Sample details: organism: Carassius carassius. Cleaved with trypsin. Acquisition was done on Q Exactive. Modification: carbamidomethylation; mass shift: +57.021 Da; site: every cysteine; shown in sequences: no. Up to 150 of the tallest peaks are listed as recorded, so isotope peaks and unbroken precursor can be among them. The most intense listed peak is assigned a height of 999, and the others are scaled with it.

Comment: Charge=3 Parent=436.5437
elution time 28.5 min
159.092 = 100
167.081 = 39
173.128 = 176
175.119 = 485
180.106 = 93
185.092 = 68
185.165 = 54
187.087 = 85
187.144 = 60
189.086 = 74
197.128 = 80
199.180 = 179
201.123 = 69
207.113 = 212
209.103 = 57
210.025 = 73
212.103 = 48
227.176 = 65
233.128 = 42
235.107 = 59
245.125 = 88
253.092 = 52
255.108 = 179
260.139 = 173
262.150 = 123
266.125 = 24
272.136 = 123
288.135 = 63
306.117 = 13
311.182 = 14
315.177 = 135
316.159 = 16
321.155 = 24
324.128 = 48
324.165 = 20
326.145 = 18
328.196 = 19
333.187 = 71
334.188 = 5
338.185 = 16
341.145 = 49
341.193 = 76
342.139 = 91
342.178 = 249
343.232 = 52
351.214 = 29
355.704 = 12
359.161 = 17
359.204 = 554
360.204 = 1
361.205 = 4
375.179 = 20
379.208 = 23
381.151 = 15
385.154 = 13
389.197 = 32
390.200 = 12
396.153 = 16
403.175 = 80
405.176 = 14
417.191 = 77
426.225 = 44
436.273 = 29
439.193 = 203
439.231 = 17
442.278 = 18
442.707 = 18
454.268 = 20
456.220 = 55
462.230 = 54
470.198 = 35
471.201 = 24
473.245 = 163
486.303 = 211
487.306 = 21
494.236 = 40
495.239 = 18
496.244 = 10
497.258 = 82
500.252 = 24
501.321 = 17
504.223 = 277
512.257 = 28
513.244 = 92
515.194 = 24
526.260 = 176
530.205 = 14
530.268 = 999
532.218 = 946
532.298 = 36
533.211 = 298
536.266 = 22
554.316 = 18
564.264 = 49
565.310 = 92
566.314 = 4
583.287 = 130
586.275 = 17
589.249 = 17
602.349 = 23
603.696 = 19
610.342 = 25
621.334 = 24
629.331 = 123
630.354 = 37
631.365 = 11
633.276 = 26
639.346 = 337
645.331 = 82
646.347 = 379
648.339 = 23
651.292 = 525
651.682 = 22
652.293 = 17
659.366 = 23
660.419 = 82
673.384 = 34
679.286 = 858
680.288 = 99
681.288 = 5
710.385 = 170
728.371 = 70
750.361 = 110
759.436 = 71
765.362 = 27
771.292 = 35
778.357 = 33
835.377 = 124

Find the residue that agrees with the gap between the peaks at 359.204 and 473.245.
Taking the difference yields 114.041, in agreement with asparagine (N), residue mass 114.043.

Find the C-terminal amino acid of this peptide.
It is arginine (R).

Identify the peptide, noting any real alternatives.
DRMEFVGNPSR
P(correct): 0.99
Alternative assignments: -

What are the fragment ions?
| m/z | ion |
|---|---|
| 530.268 | y5 |
| 532.218 | b4 |
| 679.286 | b5 |
| 359.204 | y3 |
| 651.292 | a5 |
| 175.119 | y1 |
| 504.223 | a4 |
| 342.178 | y3-NH3 |
| 255.108 | b2-NH3 |
| 473.245 | y4 |
| 835.377 | b7 |
| 629.331 | y6 |
| 272.136 | b2 |
| 262.150 | y2 |
| 750.361 | a6 |
| 680.288 | b5 iso1 |
| 180.106 | y3(2+) |
| 513.244 | y5-NH3 |
| 245.125 | y2-NH3 |
| 403.175 | b3 |
| 417.191 | internal RME |
| 341.193 | y3-H2O |
| 185.092 | internal PS |
| 456.220 | y4-NH3 |
| 212.103 | internal NP |
| 167.081 | internal PS-H2O |
| 778.357 | b6 |
| 512.257 | y5-H2O |
| 515.194 | b4-NH3 |
| 375.179 | a3 |
| 652.293 | a5 iso1 |
| 681.288 | b5 iso2 |
| 360.204 | y3 iso1 |